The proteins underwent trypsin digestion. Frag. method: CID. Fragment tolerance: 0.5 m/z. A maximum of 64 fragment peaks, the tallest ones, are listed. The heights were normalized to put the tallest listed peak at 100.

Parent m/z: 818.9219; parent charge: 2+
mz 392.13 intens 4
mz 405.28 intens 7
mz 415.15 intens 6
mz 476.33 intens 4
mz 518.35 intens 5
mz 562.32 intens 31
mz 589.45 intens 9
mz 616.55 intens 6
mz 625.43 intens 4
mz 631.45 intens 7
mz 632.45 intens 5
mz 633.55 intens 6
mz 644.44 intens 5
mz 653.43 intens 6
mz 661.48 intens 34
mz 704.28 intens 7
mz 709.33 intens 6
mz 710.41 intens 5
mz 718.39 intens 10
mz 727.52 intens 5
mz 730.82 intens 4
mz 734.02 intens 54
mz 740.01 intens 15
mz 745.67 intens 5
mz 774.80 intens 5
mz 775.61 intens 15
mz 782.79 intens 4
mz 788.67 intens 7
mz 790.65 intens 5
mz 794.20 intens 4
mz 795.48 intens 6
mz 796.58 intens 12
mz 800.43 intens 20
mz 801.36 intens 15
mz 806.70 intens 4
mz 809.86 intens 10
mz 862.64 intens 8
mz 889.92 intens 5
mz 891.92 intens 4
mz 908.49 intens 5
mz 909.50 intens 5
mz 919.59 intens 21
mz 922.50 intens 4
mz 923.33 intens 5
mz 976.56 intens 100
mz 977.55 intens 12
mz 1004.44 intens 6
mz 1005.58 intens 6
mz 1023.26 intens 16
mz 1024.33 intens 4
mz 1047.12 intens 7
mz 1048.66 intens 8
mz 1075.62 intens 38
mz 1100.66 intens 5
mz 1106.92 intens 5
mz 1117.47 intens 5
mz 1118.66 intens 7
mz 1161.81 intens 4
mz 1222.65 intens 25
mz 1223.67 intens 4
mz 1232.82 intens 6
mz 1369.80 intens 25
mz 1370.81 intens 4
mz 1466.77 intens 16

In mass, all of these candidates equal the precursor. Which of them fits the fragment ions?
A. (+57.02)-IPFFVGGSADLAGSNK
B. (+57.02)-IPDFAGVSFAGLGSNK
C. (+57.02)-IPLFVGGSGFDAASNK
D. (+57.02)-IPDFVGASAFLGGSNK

Option A.

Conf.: very likely
Annotation: y4 405.28, b3 415.15, y5 476.33, b4 562.32, y6 589.45, a5 633.55, b5 661.48, y7 704.28, b6 718.39, y15^2 734.02, b7 or y8 775.61, parent-H2O^2 809.86, b8 or y9 862.64, y10 919.59, y11 976.56, y11 13C 977.55, b10 1048.66, y12 1075.62, b11 1161.81, y13 1222.65, y13 13C 1223.67, b12 1232.82, y14 1369.80, y14 13C 1370.81, y15 1466.77